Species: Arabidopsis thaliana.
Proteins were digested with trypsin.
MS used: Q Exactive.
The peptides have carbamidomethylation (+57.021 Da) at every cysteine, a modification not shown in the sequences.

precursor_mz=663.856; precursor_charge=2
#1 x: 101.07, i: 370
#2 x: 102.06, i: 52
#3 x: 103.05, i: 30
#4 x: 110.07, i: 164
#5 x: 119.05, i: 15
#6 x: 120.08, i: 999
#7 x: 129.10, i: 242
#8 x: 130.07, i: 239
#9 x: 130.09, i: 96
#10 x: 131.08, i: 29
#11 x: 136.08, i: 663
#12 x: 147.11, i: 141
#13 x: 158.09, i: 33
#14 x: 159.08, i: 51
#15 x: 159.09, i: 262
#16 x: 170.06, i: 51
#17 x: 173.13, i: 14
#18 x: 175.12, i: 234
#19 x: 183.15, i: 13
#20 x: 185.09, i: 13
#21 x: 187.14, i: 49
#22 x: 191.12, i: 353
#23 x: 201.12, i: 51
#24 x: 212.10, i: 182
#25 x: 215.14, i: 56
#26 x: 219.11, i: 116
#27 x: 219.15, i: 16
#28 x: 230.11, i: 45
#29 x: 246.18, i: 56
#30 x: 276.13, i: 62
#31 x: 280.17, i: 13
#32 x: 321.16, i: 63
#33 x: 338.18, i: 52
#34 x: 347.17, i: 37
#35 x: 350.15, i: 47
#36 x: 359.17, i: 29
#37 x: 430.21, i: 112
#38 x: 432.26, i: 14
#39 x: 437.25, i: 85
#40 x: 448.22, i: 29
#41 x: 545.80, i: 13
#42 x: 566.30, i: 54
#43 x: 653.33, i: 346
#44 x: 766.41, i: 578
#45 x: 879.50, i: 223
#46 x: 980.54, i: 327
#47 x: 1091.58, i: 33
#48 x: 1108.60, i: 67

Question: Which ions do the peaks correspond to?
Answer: y1 +R = 175.12, y2 +Y = 338.18, y3 +V = 437.25, y4 +E = 566.30, y5 +S = 653.33, y6 +L = 766.41, y7 +I = 879.50, y8 +T = 980.54, y9 +Q = 1108.60, b2 +AF = 219.11, b3 +Q = 347.17, b4 +T = 448.22, y1-NH3 = 158.09, y2-NH3 = 321.16, y9-NH3 = 1091.58, y9-H2O(2+) = 545.80, b4-H2O = 430.21, a2 = 191.12, LS-CO internal = 173.13, TI-CO internal = 187.14, LS internal = 201.12, QT-H2O internal = 212.10, TI internal = 215.14, QT internal = 230.11, FQ internal = 276.13, imm(Q) = 101.07, imm(E) = 102.06, imm(F) = 120.08, imm(Y) = 136.08

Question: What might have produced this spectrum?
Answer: AFQTILSEVYR (confidence 0.99)

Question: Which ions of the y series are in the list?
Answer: y1, y2, y3, y4, y5, y6, y7, y8 and y9.

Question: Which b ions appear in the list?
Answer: b2, b3 and b4.